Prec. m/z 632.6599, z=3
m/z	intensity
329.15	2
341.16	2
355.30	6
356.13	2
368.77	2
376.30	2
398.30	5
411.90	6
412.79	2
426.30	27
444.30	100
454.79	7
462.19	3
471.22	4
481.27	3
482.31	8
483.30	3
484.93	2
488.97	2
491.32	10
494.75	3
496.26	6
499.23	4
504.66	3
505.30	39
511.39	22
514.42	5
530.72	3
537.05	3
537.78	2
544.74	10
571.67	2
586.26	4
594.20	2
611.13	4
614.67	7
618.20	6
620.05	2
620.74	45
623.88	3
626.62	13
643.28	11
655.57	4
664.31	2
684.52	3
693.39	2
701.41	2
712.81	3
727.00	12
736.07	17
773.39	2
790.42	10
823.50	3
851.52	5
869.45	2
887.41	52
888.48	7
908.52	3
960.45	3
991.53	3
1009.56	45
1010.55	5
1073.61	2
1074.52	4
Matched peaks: 329.15 is y3; 398.30 is b2; 426.30 is y4; 444.30 is y8^2; 454.79 is b8^2; 494.75 is y9^2; 505.30 is b9^2; 511.39 is b3; 544.74 is b10-18^2; 586.26 is y5; 643.28 is y6; 727.00 is b13-18^2; 736.07 is b13^2; 790.42 is y7; 851.52 is b7; 887.41 is y8; 888.48 is y8 isotope; 908.52 is b8; 991.53 is b9-18; 1009.56 is b9; 1010.55 is b9 isotope
Top hit: [+229.1629]-PALPGADGTPFGC[+57.0215]PPGR, 99%
Modified residues: a TMT 6/10/11-plex tag on the N-terminus and carbamidomethylation on C13
Calculated mass: 1894.9563 Da
Precursor error: +0.8 ppm
Matched intensity: 66%
Backbone bonds with an ion: 10 of 16
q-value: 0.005
Protein: Sterile alpha motif domain-containing protein 1 (SAMD1, Q6SPF0)
Position in protein: 436-452
Precursor neutral mass: 1894.958 Da
Residues whose order the peaks leave open: P1-A2, P4-D7, P15-R17

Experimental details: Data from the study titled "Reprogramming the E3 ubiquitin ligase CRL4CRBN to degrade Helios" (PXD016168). The sample originates from Homo sapiens. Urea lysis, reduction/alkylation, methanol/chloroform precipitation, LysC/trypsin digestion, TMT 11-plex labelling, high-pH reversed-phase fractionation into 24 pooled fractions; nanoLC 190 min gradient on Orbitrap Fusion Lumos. The sample: run type: fraction series; strain: Jurkat; material: cells; health: T-cell acute lymphoblastic leukemia cell line; time: 4 hours; tmt channels: vehicle (DMSO) x3, ALV1 1 µM, ALV2 1 µM; fraction: 9. Cleavage enzyme: trypsin. MS/MS on Orbitrap Fusion Lumos, fragmentation by CID. Fragment m/z values are accurate only to about 0.5.